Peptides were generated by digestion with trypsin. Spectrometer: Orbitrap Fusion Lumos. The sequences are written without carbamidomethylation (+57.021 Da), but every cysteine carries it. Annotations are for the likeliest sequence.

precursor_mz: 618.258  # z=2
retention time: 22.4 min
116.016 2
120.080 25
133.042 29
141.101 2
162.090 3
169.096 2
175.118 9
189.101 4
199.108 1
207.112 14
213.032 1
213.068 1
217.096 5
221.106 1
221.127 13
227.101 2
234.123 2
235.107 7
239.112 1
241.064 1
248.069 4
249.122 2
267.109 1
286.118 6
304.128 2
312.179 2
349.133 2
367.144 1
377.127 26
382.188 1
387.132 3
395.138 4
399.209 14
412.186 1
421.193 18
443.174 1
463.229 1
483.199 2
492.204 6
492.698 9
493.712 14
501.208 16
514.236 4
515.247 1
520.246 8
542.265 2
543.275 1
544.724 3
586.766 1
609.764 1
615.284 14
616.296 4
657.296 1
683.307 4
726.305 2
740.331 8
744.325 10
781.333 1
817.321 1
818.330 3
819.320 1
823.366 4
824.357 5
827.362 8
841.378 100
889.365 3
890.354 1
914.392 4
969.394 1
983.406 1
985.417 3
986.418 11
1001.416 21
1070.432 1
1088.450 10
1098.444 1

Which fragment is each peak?
175.118,y1 +R
312.179,y2 +H
399.209,y3 +S
514.236,y4 +D
615.284,y5 +T
744.325,y6 +E
841.378,y7 +P
421.193,y7++
1001.416,y8 +C
501.208,y8++
1088.450,y9 +S
544.724,y9++
235.107,b2 +FS
395.138,b3 +C
823.366,y7-H2O
824.357,y7-NH3
412.186,y7-H2O++
983.406,y8-H2O
492.204,y8-H2O++
492.698,y8-NH3++
1070.432,y9-H2O
217.096,b2-H2O
377.127,b3-H2O
207.112,a2
367.144,a3
199.108,int(PE-CO)
227.101,int(PE)
248.069,int(SC)
387.132,int(CPE)
443.174,int(PETD)
120.080,imm(F)
133.042,imm(C(cam))

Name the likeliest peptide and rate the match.
FSCPETDSHR
Assignment confidence: 0.99
Likely interfering peptide: FSSSSGYGGGSSR, 2+, precursor 618.27. Ions: y5 463.229, y6 520.246, y7 683.307, y8 740.331, y9 827.362, y10 914.392